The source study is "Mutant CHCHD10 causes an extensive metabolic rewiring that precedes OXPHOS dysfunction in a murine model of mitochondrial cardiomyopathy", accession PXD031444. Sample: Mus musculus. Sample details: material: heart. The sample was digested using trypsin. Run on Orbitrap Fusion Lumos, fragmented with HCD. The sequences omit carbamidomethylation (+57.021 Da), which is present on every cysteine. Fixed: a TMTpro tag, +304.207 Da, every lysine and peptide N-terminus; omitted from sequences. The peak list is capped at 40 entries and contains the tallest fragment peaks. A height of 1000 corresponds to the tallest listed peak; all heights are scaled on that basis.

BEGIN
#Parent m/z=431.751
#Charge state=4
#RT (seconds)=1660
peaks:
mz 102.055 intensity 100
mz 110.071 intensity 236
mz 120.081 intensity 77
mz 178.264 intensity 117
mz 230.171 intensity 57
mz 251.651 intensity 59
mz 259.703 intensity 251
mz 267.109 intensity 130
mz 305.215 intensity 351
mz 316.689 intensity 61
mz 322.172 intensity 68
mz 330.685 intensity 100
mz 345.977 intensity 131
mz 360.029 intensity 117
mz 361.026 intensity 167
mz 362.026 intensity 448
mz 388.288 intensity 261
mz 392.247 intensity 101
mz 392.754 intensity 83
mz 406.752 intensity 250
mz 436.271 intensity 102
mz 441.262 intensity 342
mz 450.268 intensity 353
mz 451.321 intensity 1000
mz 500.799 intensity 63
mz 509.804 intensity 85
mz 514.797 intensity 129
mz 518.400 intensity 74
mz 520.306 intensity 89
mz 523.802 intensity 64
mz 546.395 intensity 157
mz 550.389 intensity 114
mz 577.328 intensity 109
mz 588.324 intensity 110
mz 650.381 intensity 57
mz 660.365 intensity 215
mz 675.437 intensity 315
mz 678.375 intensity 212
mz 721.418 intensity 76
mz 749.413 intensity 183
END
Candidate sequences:
#1 GSAGAPSVENVK	90%
Monoisotopic mass: 1722.9761 Da
Explained intensity: 25%
Bonds covered: 4 of 11
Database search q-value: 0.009
Precursor neutral mass: 1722.975 Da
Order taken from the database: G1-A3, A5-N10
Explained peaks: 451.32 y1, 550.39 y2, 520.31 b3, 577.33 b4, 102.06 immonium E, 305.22 intact tag